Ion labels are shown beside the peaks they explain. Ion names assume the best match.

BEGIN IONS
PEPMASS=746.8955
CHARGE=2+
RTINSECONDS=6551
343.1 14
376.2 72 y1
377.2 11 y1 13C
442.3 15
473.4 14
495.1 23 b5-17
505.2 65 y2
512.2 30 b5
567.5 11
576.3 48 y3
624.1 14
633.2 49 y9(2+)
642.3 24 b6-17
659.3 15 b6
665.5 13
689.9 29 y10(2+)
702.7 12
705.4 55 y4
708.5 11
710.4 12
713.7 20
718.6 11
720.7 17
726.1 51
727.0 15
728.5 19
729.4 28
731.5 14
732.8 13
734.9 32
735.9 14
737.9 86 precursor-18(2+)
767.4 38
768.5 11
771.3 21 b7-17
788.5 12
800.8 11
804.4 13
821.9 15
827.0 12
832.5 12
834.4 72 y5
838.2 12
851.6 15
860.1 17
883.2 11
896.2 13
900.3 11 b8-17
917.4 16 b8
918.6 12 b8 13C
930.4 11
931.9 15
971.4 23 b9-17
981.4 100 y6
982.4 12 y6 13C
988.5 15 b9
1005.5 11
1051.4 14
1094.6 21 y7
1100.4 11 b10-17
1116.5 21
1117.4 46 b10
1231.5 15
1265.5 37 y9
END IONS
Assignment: NIGNLFEEAEK[+229.1629] 99%
Modifications: a TMT 6/10/11-plex tag on K11
Calculated monoisotopic mass: 1491.7772 Da
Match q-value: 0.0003
Protein match: Laminin subunit beta-1 (LAMB1, P07942)
Protein positions: 1245-1255
Organism: Homo sapiens

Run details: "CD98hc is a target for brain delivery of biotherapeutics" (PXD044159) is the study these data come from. Biological source: Homo sapiens. Proteins were proteolysed with trypsin. MS/MS on Orbitrap Fusion, fragmentation by CID. MS2 resolution: low (0.5 m/z tolerance).